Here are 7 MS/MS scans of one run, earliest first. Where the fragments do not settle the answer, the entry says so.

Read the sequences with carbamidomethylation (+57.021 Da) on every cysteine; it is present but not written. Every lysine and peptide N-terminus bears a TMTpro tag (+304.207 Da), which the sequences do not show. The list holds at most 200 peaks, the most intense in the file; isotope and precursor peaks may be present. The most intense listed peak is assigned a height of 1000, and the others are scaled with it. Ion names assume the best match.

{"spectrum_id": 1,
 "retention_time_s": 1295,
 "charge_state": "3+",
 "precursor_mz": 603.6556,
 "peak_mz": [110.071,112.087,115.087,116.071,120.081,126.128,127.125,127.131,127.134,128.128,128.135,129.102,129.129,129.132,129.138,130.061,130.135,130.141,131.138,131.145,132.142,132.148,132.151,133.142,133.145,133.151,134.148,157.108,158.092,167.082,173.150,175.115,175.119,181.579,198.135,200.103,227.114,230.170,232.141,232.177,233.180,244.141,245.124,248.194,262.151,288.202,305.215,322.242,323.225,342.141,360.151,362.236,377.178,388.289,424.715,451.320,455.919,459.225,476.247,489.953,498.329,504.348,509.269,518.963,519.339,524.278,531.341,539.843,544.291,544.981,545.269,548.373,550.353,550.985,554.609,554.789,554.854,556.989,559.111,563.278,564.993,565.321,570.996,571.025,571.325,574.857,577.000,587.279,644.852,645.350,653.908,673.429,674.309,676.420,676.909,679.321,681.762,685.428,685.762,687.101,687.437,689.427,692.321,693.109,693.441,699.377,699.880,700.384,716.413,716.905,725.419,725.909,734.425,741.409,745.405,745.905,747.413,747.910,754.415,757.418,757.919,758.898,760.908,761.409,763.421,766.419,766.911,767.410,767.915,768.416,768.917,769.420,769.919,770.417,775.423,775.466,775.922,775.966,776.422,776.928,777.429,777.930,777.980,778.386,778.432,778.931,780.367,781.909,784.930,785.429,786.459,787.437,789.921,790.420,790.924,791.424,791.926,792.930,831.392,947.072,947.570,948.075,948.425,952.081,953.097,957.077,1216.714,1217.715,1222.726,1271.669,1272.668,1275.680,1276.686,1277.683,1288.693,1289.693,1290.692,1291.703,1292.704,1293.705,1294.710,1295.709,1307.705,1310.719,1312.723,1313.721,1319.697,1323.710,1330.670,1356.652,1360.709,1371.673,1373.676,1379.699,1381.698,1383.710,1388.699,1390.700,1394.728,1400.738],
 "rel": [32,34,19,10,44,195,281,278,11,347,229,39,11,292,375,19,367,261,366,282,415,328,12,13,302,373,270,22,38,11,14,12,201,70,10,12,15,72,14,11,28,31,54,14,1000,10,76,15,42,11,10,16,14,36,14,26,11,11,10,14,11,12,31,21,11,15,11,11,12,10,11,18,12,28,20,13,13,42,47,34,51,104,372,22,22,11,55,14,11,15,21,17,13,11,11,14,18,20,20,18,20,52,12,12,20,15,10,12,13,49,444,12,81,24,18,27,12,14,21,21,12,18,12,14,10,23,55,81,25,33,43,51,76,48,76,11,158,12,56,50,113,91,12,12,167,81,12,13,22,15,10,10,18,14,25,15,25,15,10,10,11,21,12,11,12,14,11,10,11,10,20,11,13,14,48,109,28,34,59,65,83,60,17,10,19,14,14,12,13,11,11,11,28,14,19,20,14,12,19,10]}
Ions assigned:
175.12  y1
262.15  y2
377.18  y3
476.25  y4
563.28  y5
692.32  y6
424.72  y7(2+)
362.24  b1
157.11  y1-H2O
158.09  y1-NH3
244.14  y2-H2O
245.12  y2-NH3
360.15  y3-NH3
459.23  y4-NH3
545.27  y5-H2O
674.31  y6-H2O
831.39  y7-NH3
574.86  b5-H3PO4(2+)
725.42  b8-H3PO4(2+)
571.00  precursor-H3PO4(3+)
112.09  imm. R-NH3
305.22  intact tag
126.13  reporter ion
127.13  reporter ion
127.13  reporter ion
127.13  reporter ion
128.13  reporter ion
128.14  reporter ion
129.13  reporter ion
129.13  reporter ion
129.14  reporter ion
130.14  reporter ion
130.14  reporter ion
131.14  reporter ion
131.15  reporter ion
132.14  reporter ion
132.15  reporter ion
132.15  reporter ion
133.14  reporter ion
133.15  reporter ion
133.15  reporter ion
134.15  reporter ion
Likeliest peptide: GKS[+79.9663]RESVDSR
Confidence: 90%
Alternative assignments: GKSRES[+79.9663]VDSR - 5%
Too few site-determining ions to place the modification firmly.
Bonds covered: 8 of 9
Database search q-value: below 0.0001
Source protein: Thyroid hormone receptor-associated protein 3 (THRAP3, Q9Y2W1)

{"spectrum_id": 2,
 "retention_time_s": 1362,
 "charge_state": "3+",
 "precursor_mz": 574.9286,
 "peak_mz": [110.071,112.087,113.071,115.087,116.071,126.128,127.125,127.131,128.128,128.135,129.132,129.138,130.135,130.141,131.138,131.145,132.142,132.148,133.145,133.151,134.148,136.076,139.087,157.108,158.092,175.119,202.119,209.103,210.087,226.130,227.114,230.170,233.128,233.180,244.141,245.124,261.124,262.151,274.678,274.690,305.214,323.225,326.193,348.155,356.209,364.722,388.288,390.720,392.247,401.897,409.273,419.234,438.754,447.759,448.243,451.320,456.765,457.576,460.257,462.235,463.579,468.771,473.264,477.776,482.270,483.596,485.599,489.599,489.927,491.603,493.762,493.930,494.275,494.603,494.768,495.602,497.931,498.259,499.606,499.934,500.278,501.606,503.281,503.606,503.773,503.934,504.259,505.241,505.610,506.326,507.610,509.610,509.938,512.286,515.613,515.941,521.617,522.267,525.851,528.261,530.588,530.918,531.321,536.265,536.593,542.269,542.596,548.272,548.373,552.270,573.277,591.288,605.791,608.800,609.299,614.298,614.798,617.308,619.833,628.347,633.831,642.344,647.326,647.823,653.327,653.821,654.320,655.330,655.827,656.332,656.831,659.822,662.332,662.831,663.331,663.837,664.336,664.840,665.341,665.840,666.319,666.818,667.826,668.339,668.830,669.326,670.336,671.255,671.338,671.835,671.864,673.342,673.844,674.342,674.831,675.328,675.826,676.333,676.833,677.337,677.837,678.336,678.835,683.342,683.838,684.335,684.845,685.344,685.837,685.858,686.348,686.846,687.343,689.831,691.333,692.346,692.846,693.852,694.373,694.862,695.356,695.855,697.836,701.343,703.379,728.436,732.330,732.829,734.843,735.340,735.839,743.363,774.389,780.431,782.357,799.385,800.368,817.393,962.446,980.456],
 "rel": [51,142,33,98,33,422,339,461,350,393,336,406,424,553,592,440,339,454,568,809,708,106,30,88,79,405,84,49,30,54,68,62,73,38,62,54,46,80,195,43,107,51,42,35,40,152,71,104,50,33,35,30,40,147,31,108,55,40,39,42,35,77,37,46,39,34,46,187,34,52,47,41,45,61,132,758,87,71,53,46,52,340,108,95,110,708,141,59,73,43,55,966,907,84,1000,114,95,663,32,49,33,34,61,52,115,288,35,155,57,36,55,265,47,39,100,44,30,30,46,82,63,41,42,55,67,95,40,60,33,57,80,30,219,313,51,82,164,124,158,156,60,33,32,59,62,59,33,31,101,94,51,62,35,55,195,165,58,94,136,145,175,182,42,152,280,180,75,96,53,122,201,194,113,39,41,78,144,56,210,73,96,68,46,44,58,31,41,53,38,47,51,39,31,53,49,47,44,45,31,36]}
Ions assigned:
175.12  y1
262.15  y2
522.27  y4
392.25  b1
274.68  b2(2+)
356.21  b3(2+)
157.11  y1-H2O
158.09  y1-NH3
244.14  y2-H2O
245.12  y2-NH3
504.26  y4-H2O
505.24  y4-NH3
591.29  y5-H3PO4
671.26  y5-H2O
531.32  b2-NH3
780.43  b4-H3PO4
390.72  b4-H3PO4(2+)
468.77  b5-H3PO4(2+)
552.27  b6-H3PO4(2+)
542.27  precursor-H3PO4(3+)
112.09  imm. R-NH3
136.08  imm. Y
305.21  intact tag
126.13  reporter ion
127.13  reporter ion
127.13  reporter ion
128.13  reporter ion
128.14  reporter ion
129.13  reporter ion
129.14  reporter ion
130.14  reporter ion
130.14  reporter ion
131.14  reporter ion
131.15  reporter ion
132.14  reporter ion
132.15  reporter ion
133.15  reporter ion
133.15  reporter ion
134.15  reporter ion
Likeliest peptide: SRYS[+79.9663]RS[+79.9663]PYSR
Confidence: 98%
Bonds covered: 6 of 9
Source protein: Serine/arginine-rich splicing factor 8 (SRSF8, Q9BRL6)

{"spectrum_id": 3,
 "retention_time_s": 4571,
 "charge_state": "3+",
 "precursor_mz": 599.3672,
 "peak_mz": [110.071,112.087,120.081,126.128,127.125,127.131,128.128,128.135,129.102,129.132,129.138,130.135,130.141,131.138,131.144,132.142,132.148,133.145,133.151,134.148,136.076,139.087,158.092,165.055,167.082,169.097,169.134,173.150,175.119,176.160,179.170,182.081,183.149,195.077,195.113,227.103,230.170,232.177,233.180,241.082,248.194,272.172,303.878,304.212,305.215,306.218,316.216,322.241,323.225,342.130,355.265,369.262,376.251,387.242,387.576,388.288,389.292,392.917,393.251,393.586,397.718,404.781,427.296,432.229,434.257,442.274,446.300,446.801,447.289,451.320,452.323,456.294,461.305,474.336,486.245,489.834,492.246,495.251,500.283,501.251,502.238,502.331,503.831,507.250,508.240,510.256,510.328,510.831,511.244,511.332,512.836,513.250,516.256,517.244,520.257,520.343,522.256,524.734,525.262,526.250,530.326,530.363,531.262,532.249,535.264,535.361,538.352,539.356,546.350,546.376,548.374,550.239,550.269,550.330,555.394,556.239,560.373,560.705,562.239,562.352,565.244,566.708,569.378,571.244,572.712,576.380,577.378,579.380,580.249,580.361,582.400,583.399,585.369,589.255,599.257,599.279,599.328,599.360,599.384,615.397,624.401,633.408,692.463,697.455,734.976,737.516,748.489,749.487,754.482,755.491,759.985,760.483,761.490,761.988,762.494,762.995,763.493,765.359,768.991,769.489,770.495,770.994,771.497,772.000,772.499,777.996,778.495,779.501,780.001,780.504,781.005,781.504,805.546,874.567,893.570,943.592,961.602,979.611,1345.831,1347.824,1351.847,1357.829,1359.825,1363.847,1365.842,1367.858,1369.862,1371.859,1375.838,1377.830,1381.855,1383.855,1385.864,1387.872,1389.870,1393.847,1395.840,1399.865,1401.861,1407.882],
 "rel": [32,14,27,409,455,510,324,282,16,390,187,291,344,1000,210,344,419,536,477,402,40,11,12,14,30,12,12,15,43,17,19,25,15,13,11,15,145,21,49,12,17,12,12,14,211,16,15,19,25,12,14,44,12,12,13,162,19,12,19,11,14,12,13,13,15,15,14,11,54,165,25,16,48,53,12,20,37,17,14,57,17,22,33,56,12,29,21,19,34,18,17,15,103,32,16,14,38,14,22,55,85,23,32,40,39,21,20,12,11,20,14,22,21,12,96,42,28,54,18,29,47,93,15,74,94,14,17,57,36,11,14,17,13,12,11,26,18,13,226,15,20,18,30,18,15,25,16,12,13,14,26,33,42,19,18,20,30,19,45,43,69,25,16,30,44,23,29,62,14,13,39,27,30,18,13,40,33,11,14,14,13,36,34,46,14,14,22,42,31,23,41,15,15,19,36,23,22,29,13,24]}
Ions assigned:
451.32  y1
579.38  y2
692.46  y3
805.55  y4
737.52  b1
369.26  b1(2+)
562.35  y2-NH3
874.57  y5-H3PO4
961.60  y6-H3PO4
893.57  b3-H3PO4
447.29  b3-H3PO4(2+)
503.83  b4-H3PO4(2+)
560.37  b5-H3PO4(2+)
624.40  b6-H3PO4(2+)
566.71  precursor-H3PO4(3+)
305.22  intact tag
126.13  reporter ion
127.13  reporter ion
127.13  reporter ion
128.13  reporter ion
128.14  reporter ion
129.13  reporter ion
129.14  reporter ion
130.14  reporter ion
130.14  reporter ion
131.14  reporter ion
131.14  reporter ion
132.14  reporter ion
132.15  reporter ion
133.15  reporter ion
133.15  reporter ion
134.15  reporter ion
306.22  intact tag iso1
452.32  y1 iso1
Likeliest peptide: KSS[+79.9663]LLQK
Confidence: 90%
Alternative assignments: KS[+79.9663]SLLQK - 5%
Too few site-determining ions to place the modification firmly.
Bonds covered: 5 of 6
Source protein: HAUS augmin-like complex subunit 8 (HAUS8, Q9BT25)

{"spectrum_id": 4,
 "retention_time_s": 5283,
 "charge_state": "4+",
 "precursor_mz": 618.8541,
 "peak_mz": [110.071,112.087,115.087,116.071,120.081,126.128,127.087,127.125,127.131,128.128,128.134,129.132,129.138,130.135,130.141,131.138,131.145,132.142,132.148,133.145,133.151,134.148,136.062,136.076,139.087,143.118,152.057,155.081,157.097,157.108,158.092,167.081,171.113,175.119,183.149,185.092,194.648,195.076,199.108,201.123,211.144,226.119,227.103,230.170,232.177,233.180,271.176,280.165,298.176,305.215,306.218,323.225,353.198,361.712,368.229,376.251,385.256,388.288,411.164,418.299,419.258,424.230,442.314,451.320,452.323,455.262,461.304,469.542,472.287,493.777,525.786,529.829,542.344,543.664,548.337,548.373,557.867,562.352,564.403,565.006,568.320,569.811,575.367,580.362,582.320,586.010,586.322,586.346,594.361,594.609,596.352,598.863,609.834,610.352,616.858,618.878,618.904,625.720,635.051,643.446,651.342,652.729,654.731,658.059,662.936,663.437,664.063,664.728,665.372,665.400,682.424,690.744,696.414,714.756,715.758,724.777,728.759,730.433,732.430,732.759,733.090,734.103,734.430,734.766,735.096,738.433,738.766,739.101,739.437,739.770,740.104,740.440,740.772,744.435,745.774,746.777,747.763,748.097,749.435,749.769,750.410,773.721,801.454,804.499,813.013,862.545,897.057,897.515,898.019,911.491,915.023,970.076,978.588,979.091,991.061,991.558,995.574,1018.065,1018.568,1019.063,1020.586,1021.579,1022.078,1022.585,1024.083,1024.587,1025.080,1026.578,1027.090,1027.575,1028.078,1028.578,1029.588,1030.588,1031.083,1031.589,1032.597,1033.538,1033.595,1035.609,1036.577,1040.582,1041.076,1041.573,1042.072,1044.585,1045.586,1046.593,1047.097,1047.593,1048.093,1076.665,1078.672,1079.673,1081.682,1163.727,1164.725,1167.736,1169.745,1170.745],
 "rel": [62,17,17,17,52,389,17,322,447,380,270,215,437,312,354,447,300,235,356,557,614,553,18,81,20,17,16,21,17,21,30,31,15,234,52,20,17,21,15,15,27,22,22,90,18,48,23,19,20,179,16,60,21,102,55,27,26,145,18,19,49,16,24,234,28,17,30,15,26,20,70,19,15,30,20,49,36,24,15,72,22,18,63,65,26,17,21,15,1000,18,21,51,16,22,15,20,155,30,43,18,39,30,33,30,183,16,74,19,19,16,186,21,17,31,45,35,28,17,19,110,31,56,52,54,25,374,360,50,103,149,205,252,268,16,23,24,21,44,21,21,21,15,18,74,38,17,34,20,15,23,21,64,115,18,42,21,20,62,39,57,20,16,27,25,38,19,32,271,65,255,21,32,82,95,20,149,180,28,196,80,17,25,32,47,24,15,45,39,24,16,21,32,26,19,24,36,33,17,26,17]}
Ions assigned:
175.12  y1
385.26  y3
472.29  y4
682.42  y6
557.87  y7(2+)
662.94  y9(2+)
813.01  y12(2+)
542.34  y12(3+)
862.55  y13(2+)
575.37  y13(3+)
419.26  b1
582.32  b2
1044.59  b13(2+)
157.11  y1-H2O
158.09  y1-NH3
271.18  y2-NH3
368.23  y3-NH3
455.26  y4-NH3
665.40  y6-NH3
804.50  y12-NH3(2+)
897.06  y14-H3PO4(2+)
978.59  y15-H3PO4(2+)
651.34  b3-H3PO4
750.41  b4-H3PO4
525.79  b7-H3PO4(2+)
594.36  precursor-H3PO4(4+)
280.17  internal PLS-H2O
298.18  internal PLS
643.45  internal PLK
112.09  imm. R-NH3
136.08  imm. Y
305.22  intact tag
126.13  reporter ion
127.13  reporter ion
127.13  reporter ion
128.13  reporter ion
128.13  reporter ion
129.13  reporter ion
129.14  reporter ion
130.14  reporter ion
130.14  reporter ion
131.14  reporter ion
131.15  reporter ion
132.14  reporter ion
132.15  reporter ion
133.15  reporter ion
133.15  reporter ion
134.15  reporter ion
306.22  intact tag iso1
594.61  precursor-H3PO4(4+) iso1
663.44  y9(2+) iso1
979.09  y15-H3PO4(2+) iso1
Likeliest peptide: NYS[+79.9663]VGSRPLKPLSPLR
Confidence: 95%
Bonds covered: 10 of 15
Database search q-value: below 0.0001
Source protein: 6-phosphofructo-2-kinase/fructose-2,6-bisphosphatase 2 (PFKFB2, O60825)

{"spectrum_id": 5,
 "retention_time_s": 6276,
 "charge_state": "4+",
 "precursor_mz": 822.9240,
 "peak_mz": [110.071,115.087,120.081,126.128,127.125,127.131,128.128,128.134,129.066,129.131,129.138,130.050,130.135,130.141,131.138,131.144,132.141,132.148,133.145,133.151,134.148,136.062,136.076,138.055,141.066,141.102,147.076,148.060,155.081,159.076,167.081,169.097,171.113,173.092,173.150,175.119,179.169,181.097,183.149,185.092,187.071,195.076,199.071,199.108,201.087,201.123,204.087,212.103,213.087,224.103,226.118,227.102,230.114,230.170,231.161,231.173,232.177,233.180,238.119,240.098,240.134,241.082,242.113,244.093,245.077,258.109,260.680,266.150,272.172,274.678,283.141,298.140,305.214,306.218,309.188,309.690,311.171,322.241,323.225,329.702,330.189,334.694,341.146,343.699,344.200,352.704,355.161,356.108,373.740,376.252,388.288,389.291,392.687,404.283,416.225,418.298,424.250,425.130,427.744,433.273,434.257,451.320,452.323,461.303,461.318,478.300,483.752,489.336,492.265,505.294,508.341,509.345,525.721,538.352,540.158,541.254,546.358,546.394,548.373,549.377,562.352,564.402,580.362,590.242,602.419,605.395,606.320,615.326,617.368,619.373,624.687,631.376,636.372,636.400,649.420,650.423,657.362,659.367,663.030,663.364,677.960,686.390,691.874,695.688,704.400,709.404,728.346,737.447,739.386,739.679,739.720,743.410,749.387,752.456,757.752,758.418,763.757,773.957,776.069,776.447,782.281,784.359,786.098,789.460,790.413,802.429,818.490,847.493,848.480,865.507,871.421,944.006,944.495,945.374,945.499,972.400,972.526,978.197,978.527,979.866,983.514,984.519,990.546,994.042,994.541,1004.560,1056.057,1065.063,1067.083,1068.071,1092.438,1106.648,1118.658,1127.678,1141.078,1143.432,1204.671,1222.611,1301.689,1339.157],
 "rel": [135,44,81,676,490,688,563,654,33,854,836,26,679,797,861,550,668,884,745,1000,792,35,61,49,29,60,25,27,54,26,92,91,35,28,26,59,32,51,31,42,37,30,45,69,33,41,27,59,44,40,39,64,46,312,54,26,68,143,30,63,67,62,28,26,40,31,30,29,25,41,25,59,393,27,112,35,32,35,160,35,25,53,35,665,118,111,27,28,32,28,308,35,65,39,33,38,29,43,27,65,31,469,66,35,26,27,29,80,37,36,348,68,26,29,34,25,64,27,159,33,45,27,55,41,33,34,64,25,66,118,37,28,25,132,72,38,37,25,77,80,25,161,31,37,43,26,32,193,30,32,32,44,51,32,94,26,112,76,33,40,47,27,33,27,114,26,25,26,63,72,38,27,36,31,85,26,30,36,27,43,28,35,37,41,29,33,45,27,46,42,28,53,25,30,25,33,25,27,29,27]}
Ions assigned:
451.32  y1
508.34  y2
636.40  y3
737.45  y4
865.51  y5
1106.65  y7
461.32  b1
231.16  b1(2+)
274.68  b2(2+)
525.72  b6(2+)
590.24  b7(2+)
728.35  b13(3+)
619.37  y3-NH3
847.49  y5-H2O
848.48  y5-NH3
424.25  y5-H2O(2+)
990.55  y12-NH3(2+)
617.37  b3-H3PO4
309.19  b3-H3PO4(2+)
392.69  b4-H3PO4(2+)
541.25  b7-H3PO4(2+)
298.14  internal PAE
663.36  internal KDD
776.45  internal DLKD
305.21  intact tag
126.13  reporter ion
127.13  reporter ion
127.13  reporter ion
128.13  reporter ion
128.13  reporter ion
129.13  reporter ion
129.14  reporter ion
130.14  reporter ion
130.14  reporter ion
131.14  reporter ion
131.14  reporter ion
132.14  reporter ion
132.15  reporter ion
133.15  reporter ion
133.15  reporter ion
134.15  reporter ion
306.22  intact tag iso1
309.69  b3-H3PO4(2+) iso1
452.32  y1 iso1
509.35  y2 iso1
Likeliest peptide: RSS[+79.9663]S[+79.9663]PAELDLKDDLQQTQGK
Confidence: 85%
Alternative assignments: RS[+79.9663]SS[+79.9663]PAELDLKDDLQQTQGK - 10%
Too few site-determining ions to place the modification firmly.
Bonds covered: 10 of 19
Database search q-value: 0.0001
Source protein: Ral GTPase-activating protein subunit alpha-2 (RALGAPA2, Q2PPJ7)

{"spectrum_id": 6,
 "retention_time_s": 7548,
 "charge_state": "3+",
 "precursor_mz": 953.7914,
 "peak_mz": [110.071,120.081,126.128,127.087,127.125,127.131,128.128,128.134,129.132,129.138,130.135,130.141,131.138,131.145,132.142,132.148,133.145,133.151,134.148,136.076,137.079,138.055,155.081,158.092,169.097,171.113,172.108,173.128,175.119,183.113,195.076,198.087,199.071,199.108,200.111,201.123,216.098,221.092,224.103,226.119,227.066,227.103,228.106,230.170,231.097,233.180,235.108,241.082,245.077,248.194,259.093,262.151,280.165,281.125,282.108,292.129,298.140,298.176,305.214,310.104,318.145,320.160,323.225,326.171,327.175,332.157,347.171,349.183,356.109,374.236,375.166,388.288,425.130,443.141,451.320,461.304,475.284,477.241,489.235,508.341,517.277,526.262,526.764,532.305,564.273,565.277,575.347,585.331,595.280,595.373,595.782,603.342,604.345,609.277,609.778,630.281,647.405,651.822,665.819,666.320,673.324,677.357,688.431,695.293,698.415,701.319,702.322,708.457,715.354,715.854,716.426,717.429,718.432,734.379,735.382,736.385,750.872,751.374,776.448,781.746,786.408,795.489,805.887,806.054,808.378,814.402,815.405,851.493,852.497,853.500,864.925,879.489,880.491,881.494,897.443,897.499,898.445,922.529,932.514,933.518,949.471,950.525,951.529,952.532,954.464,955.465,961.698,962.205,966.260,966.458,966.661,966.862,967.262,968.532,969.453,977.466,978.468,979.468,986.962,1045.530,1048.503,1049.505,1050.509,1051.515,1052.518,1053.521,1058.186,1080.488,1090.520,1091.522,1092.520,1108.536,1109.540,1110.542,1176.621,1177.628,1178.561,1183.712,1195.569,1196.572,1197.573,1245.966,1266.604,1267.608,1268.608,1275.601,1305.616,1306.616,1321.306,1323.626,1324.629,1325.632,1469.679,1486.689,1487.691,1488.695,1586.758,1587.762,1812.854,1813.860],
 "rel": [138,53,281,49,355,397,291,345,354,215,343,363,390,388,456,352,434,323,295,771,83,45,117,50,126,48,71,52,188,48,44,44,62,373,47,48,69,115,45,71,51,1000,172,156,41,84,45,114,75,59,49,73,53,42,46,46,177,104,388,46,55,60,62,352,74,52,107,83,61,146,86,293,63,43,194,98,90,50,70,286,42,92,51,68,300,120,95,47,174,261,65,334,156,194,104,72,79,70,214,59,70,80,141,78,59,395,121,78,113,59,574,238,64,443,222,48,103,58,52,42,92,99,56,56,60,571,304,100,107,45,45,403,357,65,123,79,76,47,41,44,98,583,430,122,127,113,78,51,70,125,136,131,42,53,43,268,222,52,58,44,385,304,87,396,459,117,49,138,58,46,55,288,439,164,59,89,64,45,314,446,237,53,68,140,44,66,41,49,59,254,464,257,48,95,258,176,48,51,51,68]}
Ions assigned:
175.12  y1
262.15  y2
349.18  y3
477.24  y4
564.27  y5
677.36  y6
734.38  y7
897.44  y8
1051.52  y10
526.26  y10(2+)
1108.54  y11
1195.57  y12
1266.60  y13
1323.63  y14
1486.69  y15
630.28  b3
701.32  b4
814.40  b5
977.47  b6
1048.50  b7
158.09  y1-NH3
332.16  y3-NH3
1090.52  y11-H2O
1305.62  y14-H2O
475.28  b2-H3PO4
532.31  b3-H3PO4
603.34  b4-H3PO4
716.43  b5-H3PO4
879.49  b6-H3PO4
950.53  b7-H3PO4
1176.62  b9-H3PO4
673.32  a4
786.41  a5
949.47  a6
127.09  internal GP-CO
155.08  internal GP
169.10  internal AP
171.11  internal GI
173.13  internal IS-CO
183.11  internal IS-H2O
198.09  internal SQ-H2O
199.11  internal PE-CO
201.12  internal IS
216.10  internal SQ
221.09  internal YG
227.10  internal PE
235.11  internal YA
292.13  internal YGA
298.14  internal APE
318.15  internal PGY
320.16  internal VYG
326.17  internal PEV
375.17  internal GPGY
489.24  internal PEVY
136.08  imm. Y
305.21  intact tag
126.13  reporter ion
127.13  reporter ion
127.13  reporter ion
128.13  reporter ion
128.13  reporter ion
129.13  reporter ion
129.14  reporter ion
130.14  reporter ion
130.14  reporter ion
131.14  reporter ion
131.15  reporter ion
132.14  reporter ion
132.15  reporter ion
133.15  reporter ion
133.15  reporter ion
134.15  reporter ion
137.08  imm. Y iso1
200.11  internal PE-CO iso1
228.11  internal PE iso1
327.18  internal PEV iso1
526.76  y10(2+) iso1
565.28  y5 iso1
604.35  b4-H3PO4 iso1
702.32  b4 iso1
717.43  b5-H3PO4 iso1
718.43  b5-H3PO4 iso2
735.38  y7 iso1
736.39  y7 iso2
815.41  b5 iso1
880.49  b6-H3PO4 iso1
881.49  b6-H3PO4 iso2
898.45  y8 iso1
951.53  b7-H3PO4 iso1
952.53  b7-H3PO4 iso2
978.47  b6 iso1
979.47  b6 iso2
1049.51  b7 iso1
1050.51  b7 iso2
1052.52  y10 iso1
1053.52  y10 iso2
1091.52  y11-H2O iso1
1092.52  y11-H2O iso2
1196.57  y12 iso1
1197.57  y12 iso2
1306.62  y14-H2O iso1
Likeliest peptide: S[+79.9663]TGALYAPEVYGASGPGYGISQSSR
Confidence: 75%
Alternative assignments: ST[+79.9663]GALYAPEVYGASGPGYGISQSSR - 25%
Too few site-determining ions to place the modification firmly.
Source protein: CLIP-associating protein 2 (CLASP2, O75122)

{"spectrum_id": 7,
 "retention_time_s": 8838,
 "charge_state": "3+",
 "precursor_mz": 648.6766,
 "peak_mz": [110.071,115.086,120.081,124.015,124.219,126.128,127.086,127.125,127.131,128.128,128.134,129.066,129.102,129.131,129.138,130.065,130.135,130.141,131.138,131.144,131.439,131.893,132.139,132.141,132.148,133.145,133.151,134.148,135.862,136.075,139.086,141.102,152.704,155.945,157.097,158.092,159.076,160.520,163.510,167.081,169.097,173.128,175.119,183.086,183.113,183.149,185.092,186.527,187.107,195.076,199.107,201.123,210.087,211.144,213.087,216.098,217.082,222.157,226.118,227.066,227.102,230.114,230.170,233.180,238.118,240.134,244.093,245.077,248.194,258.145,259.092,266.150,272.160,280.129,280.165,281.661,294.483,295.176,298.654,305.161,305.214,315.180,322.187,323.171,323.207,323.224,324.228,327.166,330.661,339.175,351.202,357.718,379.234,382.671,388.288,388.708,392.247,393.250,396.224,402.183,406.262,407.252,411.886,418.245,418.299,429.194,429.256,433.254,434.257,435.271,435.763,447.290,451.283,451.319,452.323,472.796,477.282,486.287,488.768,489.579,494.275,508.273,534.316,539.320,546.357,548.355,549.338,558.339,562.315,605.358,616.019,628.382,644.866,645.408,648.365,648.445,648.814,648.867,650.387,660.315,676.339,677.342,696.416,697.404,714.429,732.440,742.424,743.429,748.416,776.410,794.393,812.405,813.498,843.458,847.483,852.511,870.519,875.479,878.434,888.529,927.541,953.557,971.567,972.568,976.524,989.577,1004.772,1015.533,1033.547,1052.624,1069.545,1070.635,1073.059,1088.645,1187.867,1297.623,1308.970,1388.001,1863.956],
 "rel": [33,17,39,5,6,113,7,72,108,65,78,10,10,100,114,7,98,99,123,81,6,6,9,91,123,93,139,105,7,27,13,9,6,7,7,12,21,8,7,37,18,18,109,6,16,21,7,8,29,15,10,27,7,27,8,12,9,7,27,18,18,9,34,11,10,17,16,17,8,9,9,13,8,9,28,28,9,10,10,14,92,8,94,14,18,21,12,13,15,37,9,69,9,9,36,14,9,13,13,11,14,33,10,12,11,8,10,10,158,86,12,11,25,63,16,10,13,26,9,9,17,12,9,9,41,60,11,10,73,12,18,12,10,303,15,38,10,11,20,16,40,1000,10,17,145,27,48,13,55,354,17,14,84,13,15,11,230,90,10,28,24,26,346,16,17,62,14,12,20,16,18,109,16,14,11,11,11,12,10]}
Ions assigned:
175.12  y1
322.19  y2
435.27  y3
548.36  y4
645.41  y5
323.21  y5(2+)
812.41  y6
1069.55  y9
434.26  b1
562.32  b2
677.34  b3
776.41  b4
875.48  b5
976.52  b6
1033.55  b7
158.09  y1-NH3
305.16  y2-NH3
418.25  y3-NH3
628.38  y5-NH3
714.43  y6-H3PO4
794.39  y6-H2O
357.72  y6-H3PO4(2+)
813.50  y7-H3PO4
407.25  y7-H3PO4(2+)
870.52  y8-H3PO4
435.76  y8-H3PO4(2+)
971.57  y9-H3PO4
486.29  y9-H3PO4(2+)
1070.64  y10-H3PO4
660.32  b3-NH3
1015.53  b7-H2O
406.26  a1
534.32  a2
748.42  a4
847.48  a5
616.02  precursor-H3PO4(3+)
129.10  internal GV-CO
157.10  internal GV
159.08  internal TG
173.13  internal VT-CO
183.11  internal VT-H2O
183.15  internal PL-CO
201.12  internal VT
211.14  internal PL
216.10  internal QD-CO
240.13  internal VTG-H2O
244.09  internal QD
258.15  internal VTG
324.23  internal PLL
120.08  imm. F
305.21  intact tag
126.13  reporter ion
127.13  reporter ion
127.13  reporter ion
128.13  reporter ion
128.13  reporter ion
129.13  reporter ion
129.14  reporter ion
130.14  reporter ion
130.14  reporter ion
131.14  reporter ion
131.14  reporter ion
132.14  reporter ion
132.14  reporter ion
132.15  reporter ion
133.15  reporter ion
133.15  reporter ion
134.15  reporter ion
972.57  y9-H3PO4 iso1
Likeliest peptide: EQDVVTGVS[+79.9663]PLLFR
Confidence: 99%
Bonds covered: 13 of 13
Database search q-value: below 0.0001
Source protein: Microtubule-associated serine/threonine-protein kinase 2 (MAST2, Q6P0Q8)

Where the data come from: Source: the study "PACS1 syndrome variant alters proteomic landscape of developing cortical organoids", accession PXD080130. Sample: Homo sapiens. Sample details: material: cortical organoids. Proteins were proteolysed with trypsin. Instrument: Orbitrap Fusion Lumos (fragmentation by HCD).